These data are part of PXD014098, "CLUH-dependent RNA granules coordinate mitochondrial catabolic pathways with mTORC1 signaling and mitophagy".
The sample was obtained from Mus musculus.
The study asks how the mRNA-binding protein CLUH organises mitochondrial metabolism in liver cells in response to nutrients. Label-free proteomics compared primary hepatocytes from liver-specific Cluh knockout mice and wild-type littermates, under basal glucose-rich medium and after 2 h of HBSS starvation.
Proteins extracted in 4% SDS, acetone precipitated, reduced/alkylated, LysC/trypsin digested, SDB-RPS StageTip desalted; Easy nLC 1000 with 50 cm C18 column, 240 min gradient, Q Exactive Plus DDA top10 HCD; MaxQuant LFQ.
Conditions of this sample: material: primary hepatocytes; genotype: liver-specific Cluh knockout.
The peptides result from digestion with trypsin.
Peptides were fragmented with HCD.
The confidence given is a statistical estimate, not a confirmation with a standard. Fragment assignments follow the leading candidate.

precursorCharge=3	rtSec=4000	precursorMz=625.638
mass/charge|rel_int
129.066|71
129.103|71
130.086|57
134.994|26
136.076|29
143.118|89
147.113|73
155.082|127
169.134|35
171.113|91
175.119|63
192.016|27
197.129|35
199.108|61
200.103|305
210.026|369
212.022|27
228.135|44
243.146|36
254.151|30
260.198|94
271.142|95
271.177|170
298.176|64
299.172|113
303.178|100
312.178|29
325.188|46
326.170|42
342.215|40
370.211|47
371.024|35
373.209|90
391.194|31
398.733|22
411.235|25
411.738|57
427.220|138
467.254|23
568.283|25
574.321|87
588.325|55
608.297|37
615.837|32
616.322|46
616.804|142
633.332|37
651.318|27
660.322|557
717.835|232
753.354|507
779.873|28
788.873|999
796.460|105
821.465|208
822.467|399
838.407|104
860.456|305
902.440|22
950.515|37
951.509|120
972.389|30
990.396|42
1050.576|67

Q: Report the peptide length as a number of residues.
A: 18 residues.

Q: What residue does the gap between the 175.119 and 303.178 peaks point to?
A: Gap 128.059: glutamine (Q), residue mass 128.059.

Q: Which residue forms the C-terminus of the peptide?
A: Residue: arginine (R).

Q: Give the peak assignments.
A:
788.873	y14²⁺
660.322	y11²⁺
753.354	y13²⁺
200.103	b3
717.835	y12²⁺
271.177	a4
616.804	y10²⁺
155.082	internal-PG
299.172	b4
838.407	y15²⁺
303.178	y2
171.113	internal-AV
143.118	internal-AV-CO
129.066	b2
175.119	y1
588.325	y4
370.211	b5
228.135	internal-GAV
342.215	a5
608.297	y10-NH3²⁺
779.873	y14-H2O²⁺
651.318	y11-H2O²⁺
568.283	y9²⁺
902.440	y17²⁺

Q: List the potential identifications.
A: {"AGAVAADSPGFVEDREQR": 0.99}

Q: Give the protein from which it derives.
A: Complex I assembly factor TIMMDC1, mitochondrial (Timmdc1, Q8BUY5), residues 25 to 42.

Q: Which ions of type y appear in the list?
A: y1, y2, y4, y9, y10, y11, y12, y13, y14, y15 and y17.

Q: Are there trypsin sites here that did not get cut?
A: After R15; 1 in total.